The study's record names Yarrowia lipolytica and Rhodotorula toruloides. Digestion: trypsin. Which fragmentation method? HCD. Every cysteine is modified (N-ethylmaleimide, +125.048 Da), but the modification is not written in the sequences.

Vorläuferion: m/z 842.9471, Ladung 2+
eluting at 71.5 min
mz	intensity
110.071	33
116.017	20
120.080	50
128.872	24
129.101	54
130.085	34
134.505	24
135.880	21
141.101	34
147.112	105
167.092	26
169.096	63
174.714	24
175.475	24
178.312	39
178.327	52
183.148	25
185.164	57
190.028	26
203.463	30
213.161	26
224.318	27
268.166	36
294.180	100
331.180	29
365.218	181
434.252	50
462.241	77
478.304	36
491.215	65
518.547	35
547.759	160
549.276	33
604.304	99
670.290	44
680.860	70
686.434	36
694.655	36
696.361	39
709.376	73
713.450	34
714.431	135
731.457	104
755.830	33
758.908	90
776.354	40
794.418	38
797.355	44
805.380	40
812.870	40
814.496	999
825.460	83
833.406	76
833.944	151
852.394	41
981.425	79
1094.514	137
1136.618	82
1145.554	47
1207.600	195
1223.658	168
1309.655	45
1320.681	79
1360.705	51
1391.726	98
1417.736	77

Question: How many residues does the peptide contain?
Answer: 16 amino acid residues.

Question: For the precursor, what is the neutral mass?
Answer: 1683.880 Da, found by subtracting 1.00728 from the m/z and multiplying the difference by 2.

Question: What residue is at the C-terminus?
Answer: Lysine (K)

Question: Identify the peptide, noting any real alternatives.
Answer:
  PAVGHSSTDELLIAFK [99%]

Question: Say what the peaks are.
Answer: 110.071 immonium H, 120.080 immonium F, 129.101 y1-H2O, 130.085 y1-NH3, 141.101 a2, 147.112 y1, 169.096 b2, 268.166 b3, 294.180 y2, 365.218 y3, 434.252 a5, 462.241 b5, 478.304 y4, 491.215 b10^2, 547.759 b11^2, 549.276 b6, 604.304 b12^2, 680.860 y12^2, 696.361 b14^2, 709.376 y13^2, 758.908 y14^2, 794.418 y15^2, 833.944 precursor-H2O^2, 852.394 b9, 981.425 b10, 1094.514 b11, 1136.618 y10, 1207.600 b12, 1223.658 y11, 1320.681 b13, 1360.705 y12, 1391.726 b14, 1417.736 y13